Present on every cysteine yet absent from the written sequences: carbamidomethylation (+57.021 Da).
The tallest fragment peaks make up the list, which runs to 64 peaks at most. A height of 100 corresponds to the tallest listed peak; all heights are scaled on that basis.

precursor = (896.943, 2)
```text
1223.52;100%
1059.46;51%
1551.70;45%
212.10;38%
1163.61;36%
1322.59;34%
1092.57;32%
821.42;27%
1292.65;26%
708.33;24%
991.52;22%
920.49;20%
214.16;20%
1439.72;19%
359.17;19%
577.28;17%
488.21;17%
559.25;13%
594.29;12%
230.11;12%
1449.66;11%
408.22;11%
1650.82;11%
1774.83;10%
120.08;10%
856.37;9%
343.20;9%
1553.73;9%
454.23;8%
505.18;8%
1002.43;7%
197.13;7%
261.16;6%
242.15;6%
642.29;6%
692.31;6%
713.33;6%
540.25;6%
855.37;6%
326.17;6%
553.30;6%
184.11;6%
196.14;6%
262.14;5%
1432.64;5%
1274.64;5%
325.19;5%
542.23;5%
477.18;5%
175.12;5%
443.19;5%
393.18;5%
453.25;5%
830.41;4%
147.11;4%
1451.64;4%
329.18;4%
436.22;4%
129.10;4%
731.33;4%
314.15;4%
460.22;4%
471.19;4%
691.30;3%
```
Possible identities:
* AAPNFEATAVINGEFNK 99%
PTMs: none
Formula: C80H121N21O26
Calculated mass: 1791.8792 Da
Bonds covered: 13 of 16
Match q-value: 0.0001
Protein: thioredoxin-dependent peroxiredoxin (LOC113495017, A0A7E5VM30)
Precursor neutral mass: 1791.871 Da
What each peak is: 120.08 imm(F); 129.10 y1-H2O; 147.11 y1; 261.16 y2; 343.20 int(ATAV); 359.17 int(PNF); 408.22 y3; 488.21 int(PNFE); 559.25 int(PNFEA); 594.29 y5; 691.30 y6-NH3; 708.33 y6; 821.42 y7; 920.49 y8; 991.52 y9; 1092.57 y10; 1163.61 y11; 1274.64 y12-H2O; 1292.65 y12; 1439.72 y13; 1650.82 y15

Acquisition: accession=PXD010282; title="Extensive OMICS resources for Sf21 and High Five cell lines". Species listed for the study: Spodoptera frugiperda and Trichoplusia ni. Protease for the digest: trypsin. The software merged each recognised isotope cluster into one peak at charge 1.